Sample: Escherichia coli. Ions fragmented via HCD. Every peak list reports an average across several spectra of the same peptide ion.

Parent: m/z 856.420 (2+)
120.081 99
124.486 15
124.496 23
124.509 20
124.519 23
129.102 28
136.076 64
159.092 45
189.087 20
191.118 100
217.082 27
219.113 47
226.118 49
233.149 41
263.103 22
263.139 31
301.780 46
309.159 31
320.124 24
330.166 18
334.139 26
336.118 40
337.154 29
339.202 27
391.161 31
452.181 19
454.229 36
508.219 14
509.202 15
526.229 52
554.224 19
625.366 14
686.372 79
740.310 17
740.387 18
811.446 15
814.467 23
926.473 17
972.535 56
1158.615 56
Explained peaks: immonium F (120.081), immonium Y (136.076), immonium W (159.092), internal-DT-CO (189.087), a2 (191.118), internal-DT (217.082), b2 (219.113), internal-PQ (226.118), y2 (233.149), internal-FD (263.103), internal-FDG (320.124), y3-H2O (330.166), b3 (334.139), internal-DGY (336.118), internal-PQI (339.202), b4 (391.161), internal-PQID (454.229), internal-YWGT (508.219), a5 (526.229), b5 (554.224), y6 (686.372), b6 (740.310), y7 (814.467), y9 (972.535), y10 (1158.615)
First choice: AFDGYWGTKPQIDTL
Confidence: 0.99
Chemical formula: C80H114N18O24
Calculated monoisotopic mass: 1710.8253 Da
Bonds covered: 8 of 14
Protein match: Dipeptide-binding protein (dppA, P23847)
Order not shown by the fragments: A1-F2, G7-T8, P10-D13, T14-L15